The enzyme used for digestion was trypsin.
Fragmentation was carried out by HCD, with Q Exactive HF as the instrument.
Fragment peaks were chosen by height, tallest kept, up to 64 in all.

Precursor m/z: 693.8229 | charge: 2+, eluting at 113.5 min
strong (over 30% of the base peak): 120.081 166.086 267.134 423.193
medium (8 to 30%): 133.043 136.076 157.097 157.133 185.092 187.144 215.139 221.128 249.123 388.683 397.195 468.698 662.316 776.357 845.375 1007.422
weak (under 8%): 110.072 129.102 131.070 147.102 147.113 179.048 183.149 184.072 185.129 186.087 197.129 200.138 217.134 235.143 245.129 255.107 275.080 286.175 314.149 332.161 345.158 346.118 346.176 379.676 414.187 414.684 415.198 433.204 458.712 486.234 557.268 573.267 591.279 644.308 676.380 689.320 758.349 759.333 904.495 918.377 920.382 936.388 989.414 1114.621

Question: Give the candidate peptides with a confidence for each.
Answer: {"SPFTGTANC[Carbamidomethyl]AITF": "very high"}

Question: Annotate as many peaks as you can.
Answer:
y1 +F	166.086
y2 +T	267.134
b2 +SP	185.092
b3 +F	332.161
b4 +T	433.204
b6 +GT	591.279
b7 +A	662.316
b8 +N	776.357
b9 +C[Carbamidomethyl]	936.388
b10 +A	1007.422
y2-H2O	249.123
b3-H2O	314.149
b4-H2O	415.198
b6-H2O	573.267
b7-H2O	644.308
b8-H2O	758.349
b8-NH3	759.333
b9-H2O	918.377
b10-H2O	989.414
a2	157.097
internal AI-CO	157.133
internal AI	185.129
internal AN	186.087
internal IT-CO	187.144
internal IT-H2O	197.129
internal IT	215.139
internal PF-CO	217.134
internal PF	245.129
internal NC[Carbamidomethyl]	275.080
internal AIT	286.175
internal C[Carbamidomethyl]AI	345.158
internal ANC[Carbamidomethyl]	346.118
internal PFT	346.176
imm F	120.081
imm C(cam)	133.043

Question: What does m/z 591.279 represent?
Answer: The m/z 591.279 peak is b6, meaning the first 6 residues (SPFTGT), charge 1+.